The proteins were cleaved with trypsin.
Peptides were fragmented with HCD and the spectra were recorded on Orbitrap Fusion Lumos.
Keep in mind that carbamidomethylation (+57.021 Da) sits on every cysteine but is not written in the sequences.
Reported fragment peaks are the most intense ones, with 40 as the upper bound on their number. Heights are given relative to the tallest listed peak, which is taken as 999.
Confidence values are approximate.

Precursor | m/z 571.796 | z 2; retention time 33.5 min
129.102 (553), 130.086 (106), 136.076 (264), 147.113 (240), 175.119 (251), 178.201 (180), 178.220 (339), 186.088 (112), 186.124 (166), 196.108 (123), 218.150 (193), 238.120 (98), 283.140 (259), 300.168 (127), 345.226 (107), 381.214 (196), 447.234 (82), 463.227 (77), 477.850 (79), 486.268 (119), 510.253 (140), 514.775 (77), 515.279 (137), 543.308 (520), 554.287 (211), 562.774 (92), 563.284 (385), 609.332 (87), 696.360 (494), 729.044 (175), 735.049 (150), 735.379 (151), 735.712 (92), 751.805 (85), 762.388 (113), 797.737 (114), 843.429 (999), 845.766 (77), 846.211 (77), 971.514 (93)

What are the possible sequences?
NGKFSVEYAK - near certain, 99%

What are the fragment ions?
- y1, 147.113
- y2, 218.150
- y3, 381.214
- y4, 510.253
- y5, 609.332
- y6, 696.360
- y7, 843.429
- y8, 971.514
- y8²⁺, 486.268
- y9²⁺, 514.775
- b3, 300.168
- b4, 447.234
- b7, 762.388
- b8²⁺, 463.227
- y1-H2O, 129.102
- y1-NH3, 130.086
- b3-NH3, 283.140
- prec-NH3²⁺, 563.284
- int GK, 186.124
- immonium Y, 136.076

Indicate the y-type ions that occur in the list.
y1, y2, y3, y4, y5, y6, y7, y8 and y9.

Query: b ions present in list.
b3, b4, b7 and b8.

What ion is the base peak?
m/z 843.429 is due to y7, that is, the last 7 residues (FSVEYAK), charge 1+.